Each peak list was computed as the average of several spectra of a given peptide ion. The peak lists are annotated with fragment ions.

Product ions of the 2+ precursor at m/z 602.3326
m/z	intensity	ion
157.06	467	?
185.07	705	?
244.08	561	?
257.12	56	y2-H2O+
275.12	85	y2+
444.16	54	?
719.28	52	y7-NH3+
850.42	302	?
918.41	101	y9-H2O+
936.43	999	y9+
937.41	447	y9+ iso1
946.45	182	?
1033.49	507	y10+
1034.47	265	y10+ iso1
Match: VAPSISSSLSQK
P(correct): 0.90
Modified residues: none; Monoisotopic mass: 1202.6507 Da; Matched intensity: 53%; Cleavages seen: 3 of 11

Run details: Sample species: Zea mays. Spectra were acquired by HCD fragmentation. Fragment masses are of low resolution, good to about 0.5 m/z.